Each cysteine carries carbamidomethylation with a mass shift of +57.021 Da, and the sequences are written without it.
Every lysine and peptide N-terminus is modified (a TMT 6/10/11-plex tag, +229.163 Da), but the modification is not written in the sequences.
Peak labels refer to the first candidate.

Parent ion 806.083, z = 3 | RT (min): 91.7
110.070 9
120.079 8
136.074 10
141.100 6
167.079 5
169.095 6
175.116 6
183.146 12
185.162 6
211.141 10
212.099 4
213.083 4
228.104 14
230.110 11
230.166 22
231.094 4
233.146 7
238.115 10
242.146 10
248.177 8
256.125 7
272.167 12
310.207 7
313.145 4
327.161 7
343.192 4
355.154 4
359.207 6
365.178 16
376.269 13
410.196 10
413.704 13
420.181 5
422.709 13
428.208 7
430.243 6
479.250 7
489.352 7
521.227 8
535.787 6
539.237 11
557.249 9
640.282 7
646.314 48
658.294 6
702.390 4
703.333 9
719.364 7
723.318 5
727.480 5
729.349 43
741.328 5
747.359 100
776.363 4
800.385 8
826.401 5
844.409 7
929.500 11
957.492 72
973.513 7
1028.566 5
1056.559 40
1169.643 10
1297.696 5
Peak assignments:
233.146  y2 +LT
359.207  b1 +E
430.243  b2 +A
646.314  b4 +TD
747.359  b5 +T
844.409  b6 +P
957.492  b7 +I
1056.559  b8 +V
1169.643  b9 +I
1297.696  b10 +Q
343.192  y3-18
729.349  b5-18
826.401  b6-18
719.364  a5
929.500  a7
1028.566  a8
141.100  int PA-28
169.095  int PA
183.146  int PI-28
211.141  int PI
212.099  int TQ-18
213.083  int TE-18
230.110  int TQ
231.094  int TE
238.115  int PAS-18
242.146  int IQ
256.125  int PAS
310.207  int PIV
327.161  int PASA
428.208  int PASAT
557.249  int PASATE
230.166  tag ion
Top hit: EATDTPIVIQPASATETTQLT
Confidence in the match: 99%
Mods: only the fixed ones; Explained intensity: 67%; Protein: DnaJ homolog subfamily C member 5 (Dnajc5, P60904); Residues: 165-185; Protein's organism: Mus musculus; Neutral mass: 2415.227 Da; Specificity: one end was not made by the enzyme; Order not shown by the fragments: T3-D4, P11-Q19, L20-T21

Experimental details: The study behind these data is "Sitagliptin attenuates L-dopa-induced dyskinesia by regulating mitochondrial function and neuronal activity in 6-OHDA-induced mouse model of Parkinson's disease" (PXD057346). Organism of origin: Mus musculus. Sample details: run type: fraction series; material: striatum; mixed conditions: vehicle + L-dopa and sitagliptin + L-dopa; fraction: fraction 03. Digestion: trypsin. The instrument was Orbitrap Exploris 240, and the fragmentation method was HCD.